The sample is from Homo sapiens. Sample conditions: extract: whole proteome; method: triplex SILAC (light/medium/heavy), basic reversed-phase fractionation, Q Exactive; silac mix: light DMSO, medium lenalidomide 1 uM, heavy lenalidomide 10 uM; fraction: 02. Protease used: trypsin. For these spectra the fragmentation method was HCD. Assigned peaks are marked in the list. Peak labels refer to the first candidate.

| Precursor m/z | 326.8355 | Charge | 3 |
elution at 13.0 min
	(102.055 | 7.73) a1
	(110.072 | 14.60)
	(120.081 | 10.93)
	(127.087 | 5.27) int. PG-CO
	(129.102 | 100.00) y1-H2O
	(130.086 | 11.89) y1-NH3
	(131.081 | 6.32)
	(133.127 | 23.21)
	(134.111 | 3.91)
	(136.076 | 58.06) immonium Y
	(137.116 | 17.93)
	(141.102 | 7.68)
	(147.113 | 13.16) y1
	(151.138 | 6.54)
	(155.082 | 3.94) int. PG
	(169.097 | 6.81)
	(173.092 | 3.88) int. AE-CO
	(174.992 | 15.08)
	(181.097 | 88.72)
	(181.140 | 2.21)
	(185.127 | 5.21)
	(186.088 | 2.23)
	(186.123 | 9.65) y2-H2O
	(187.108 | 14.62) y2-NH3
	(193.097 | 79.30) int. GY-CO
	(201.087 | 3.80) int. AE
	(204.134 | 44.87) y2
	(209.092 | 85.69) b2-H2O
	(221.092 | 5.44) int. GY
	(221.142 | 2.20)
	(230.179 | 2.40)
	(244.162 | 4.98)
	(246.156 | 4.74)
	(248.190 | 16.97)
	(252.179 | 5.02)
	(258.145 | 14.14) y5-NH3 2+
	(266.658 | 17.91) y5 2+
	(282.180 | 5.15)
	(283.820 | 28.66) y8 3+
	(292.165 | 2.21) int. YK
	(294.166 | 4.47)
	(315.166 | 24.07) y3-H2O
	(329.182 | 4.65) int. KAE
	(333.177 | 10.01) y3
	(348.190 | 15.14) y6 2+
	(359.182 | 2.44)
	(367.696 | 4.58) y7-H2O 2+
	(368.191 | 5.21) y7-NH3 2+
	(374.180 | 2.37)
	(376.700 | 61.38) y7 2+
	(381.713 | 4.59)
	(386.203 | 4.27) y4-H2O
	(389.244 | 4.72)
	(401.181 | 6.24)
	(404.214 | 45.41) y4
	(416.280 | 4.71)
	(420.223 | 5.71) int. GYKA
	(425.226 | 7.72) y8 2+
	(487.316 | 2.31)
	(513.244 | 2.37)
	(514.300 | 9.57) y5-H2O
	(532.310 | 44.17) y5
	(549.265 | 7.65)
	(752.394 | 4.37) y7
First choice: EPGYKAEGK (very strong, 99%)
Modified residues: none | Calculated mass: 977.4818 Da | Precursor error: +2.9 ppm | Explained intensity: 72% | Backbone bonds with an ion: 8 of 8 | Organism: Homo sapiens | Measured neutral mass: 977.485 Da | Order not fixed by the main ion series: none